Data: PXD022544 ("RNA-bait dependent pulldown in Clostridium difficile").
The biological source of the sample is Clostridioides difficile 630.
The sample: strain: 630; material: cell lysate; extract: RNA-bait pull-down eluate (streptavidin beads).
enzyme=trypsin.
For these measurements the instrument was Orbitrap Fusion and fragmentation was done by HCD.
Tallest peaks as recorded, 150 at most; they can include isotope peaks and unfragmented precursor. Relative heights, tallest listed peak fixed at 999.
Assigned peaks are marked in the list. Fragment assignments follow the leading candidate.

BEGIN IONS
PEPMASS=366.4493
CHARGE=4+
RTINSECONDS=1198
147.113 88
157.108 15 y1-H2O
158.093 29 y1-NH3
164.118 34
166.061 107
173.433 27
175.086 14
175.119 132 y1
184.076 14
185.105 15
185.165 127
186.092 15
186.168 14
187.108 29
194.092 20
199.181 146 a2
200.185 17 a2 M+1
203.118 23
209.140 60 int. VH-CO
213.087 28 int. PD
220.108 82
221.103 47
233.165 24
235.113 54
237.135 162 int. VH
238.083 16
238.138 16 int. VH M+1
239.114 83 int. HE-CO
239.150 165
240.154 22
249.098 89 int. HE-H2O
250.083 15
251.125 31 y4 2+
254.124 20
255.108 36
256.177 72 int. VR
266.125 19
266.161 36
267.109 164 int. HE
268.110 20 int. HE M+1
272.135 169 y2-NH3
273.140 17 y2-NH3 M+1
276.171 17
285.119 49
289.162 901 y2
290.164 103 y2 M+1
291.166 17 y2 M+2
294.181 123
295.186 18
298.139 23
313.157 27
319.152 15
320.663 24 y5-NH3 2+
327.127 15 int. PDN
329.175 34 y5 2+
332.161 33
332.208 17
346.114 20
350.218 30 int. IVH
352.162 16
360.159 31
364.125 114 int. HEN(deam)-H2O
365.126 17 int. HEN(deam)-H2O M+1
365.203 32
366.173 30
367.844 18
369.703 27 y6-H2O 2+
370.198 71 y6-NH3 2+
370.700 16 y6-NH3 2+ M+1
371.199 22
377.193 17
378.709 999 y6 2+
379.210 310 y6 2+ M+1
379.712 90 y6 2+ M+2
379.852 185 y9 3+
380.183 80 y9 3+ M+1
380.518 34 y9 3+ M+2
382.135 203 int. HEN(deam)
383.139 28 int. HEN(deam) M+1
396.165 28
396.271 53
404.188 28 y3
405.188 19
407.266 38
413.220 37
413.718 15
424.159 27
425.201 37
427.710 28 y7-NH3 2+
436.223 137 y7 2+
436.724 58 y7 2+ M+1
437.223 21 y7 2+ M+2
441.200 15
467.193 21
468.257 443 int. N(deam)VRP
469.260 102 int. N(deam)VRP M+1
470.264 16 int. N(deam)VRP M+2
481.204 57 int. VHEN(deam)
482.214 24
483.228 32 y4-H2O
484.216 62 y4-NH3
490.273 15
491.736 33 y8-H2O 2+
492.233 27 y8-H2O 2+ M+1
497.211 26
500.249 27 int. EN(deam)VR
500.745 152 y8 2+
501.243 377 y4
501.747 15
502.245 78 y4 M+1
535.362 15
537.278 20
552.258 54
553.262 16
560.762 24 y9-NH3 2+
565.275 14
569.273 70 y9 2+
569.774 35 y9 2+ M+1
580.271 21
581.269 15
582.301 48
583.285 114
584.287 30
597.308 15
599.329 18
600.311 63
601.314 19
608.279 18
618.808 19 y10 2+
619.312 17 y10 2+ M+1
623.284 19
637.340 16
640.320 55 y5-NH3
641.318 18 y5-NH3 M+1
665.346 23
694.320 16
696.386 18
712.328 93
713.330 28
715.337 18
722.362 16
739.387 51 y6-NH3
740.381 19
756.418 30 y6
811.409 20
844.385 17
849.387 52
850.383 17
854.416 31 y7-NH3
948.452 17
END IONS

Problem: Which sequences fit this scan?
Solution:
1. LIVHEN(deam)VRPDNR - 99%

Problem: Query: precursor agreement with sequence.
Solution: Calculated m/z 366.4495 implies an error of -0.5 ppm.